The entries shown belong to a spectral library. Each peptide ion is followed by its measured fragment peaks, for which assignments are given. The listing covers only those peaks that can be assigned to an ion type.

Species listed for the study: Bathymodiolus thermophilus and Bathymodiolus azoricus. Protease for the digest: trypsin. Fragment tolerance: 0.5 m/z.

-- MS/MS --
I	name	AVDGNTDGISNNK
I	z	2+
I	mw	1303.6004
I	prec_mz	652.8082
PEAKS
462.4   761 (y4),
541.2   111 (b6-17),
567.9   494 (y11^2),
632.5   151 (y6),
643.8   1000 (precursor-18^2),
673.4   129 (b7),
747.4   179 (y7),
825.5   212 (b9-18),
843.4   239 (b9),
844.2   85 (b9 13C),
848.6   212 (y8),
912.6   88 (b10-18),
1002.4   108 (y10-17),
1134.5   408 (y11),
1135.5   69 (y11 13C)
Match confidence: 99%

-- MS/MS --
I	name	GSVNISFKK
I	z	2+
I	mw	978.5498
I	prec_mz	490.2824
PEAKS
147.1   36 (y1),
226.1   46 (b3-18),
368.8   35 (y6^2),
418.5   325 (y7^2),
422.5   54 (y3),
454.3   95 (b5-17),
461.8   76 (y8^2),
471.3   106 (b5),
481.5   1000 (precursor-18^2),
509.4   249 (y4),
510.4   37 (y4 13C),
558.3   34 (b6),
622.5   130 (y5),
623.5   34 (y5 13C),
687.3   54 (b7-18),
719.5   86 (y6-17),
736.5   284 (y6),
737.5   86 (y6 13C),
835.6   42 (y7)
Match confidence: 99%

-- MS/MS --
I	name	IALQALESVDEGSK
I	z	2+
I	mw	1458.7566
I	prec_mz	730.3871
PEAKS
420.3   173 (y4),
497.5   166 (b5),
535.4   491 (y5),
610.3   255 (b6),
634.4   238 (y6),
638.4   520 (y12^2),
703.3   201 (y7-18),
808.4   123 (b8-18),
826.4   144 (b8),
832.4   183 (y8-18),
850.3   1000 (y8),
925.4   238 (b9),
963.5   641 (y9),
1034.5   650 (y10),
1035.4   410 (y10 13C),
1040.5   122 (b10),
1162.5   200 (y11)
Match confidence: 99%

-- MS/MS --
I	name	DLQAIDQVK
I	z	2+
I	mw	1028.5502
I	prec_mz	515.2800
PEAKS
201.2   63 (a2),
229.1   167 (b2),
374.3   31 (y3),
392.4   114 (y7-18^2),
401.4   548 (y7^2),
428.2   173 (b4),
429.3   52 (b4 13C),
489.3   252 (y4),
506.5   1000 (precursor-18^2),
541.3   134 (b5),
638.5   38 (b6-18),
673.4   326 (y6),
674.3   29 (y6 13C),
784.3   57 (b7),
801.4   499 (y7),
802.5   99 (y7 13C),
883.5   172 (b8)
Match confidence: 90%